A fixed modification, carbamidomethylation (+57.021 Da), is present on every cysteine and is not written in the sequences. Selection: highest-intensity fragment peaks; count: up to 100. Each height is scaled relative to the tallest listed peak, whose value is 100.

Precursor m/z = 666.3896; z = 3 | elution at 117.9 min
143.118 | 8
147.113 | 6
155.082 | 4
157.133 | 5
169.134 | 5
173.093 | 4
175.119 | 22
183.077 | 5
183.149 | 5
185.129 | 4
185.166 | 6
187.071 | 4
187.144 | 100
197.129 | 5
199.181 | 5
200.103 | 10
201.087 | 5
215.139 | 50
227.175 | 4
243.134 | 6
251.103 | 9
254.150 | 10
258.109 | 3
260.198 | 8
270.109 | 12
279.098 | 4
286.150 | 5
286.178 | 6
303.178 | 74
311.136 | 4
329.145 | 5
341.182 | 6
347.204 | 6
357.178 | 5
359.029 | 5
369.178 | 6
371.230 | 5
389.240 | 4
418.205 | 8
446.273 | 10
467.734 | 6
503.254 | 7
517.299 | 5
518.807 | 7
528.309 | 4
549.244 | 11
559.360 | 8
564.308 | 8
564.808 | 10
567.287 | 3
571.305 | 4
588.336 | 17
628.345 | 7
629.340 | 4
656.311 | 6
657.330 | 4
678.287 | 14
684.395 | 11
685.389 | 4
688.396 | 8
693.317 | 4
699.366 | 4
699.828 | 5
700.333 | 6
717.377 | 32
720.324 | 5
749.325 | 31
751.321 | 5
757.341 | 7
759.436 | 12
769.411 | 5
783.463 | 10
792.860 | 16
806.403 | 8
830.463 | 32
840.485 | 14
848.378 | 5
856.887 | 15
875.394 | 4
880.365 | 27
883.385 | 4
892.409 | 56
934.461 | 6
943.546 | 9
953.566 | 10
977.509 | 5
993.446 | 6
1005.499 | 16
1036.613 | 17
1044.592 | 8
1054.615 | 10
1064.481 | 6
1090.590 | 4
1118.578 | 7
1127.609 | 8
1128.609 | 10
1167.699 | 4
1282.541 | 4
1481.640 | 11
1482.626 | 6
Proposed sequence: KLAEEIVGLTLLEAQELK
How sure: 99%
Monoisotopic mass: 1996.1456 Da; Precursor error: +0.7 ppm; Share of listed intensity explained: 22%; Backbone bonds with an ion: 13 of 17; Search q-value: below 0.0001; From protein: Large ribosomal subunit protein bL12 (rplL, A1B014); Protein positions: 6-23; Species: Paracoccus denitrificans; Neutral mass: 1996.147 Da
Fragment annotation: [(147.113, "y1"), (260.198, "y2"), (389.240, "y3"), (517.299, "y4"), (588.336, "y5"), (717.377, "y6"), (830.463, "y7"), (943.546, "y8"), (1044.592, "y9"), (571.305, "b5"), (684.395, "b6"), (783.463, "b7"), (840.485, "b8"), (953.566, "b9"), (1054.615, "b10"), (1167.699, "b11"), (371.230, "y3-H2O"), (699.366, "y6-H2O"), (1036.613, "b10-H2O"), (518.807, "b10-H2O++"), (311.136, "int. EAQ-H2O"), (329.145, "int. EAQ")]
Likely interfering peptide: ADLDAGLIVPGDVAEIVATR, 3+, precursor 665.70. Ions: y1 175.119, b2 187.071, y3 347.204, y4 446.273, y5 559.360, y6 688.396, y7 759.436, b8 769.411, y11 1127.609

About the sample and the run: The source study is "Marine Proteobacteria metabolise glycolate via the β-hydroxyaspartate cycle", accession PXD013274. Taxonomy: Paracoccus denitrificans PD1222. Experimental condition: strain: PD1222; material: cells; time: mid-exponential phase; extract: SDS lysate, tryptic peptides (SP3). Proteolysis was carried out with trypsin. Measurements were performed with Q Exactive as the instrument.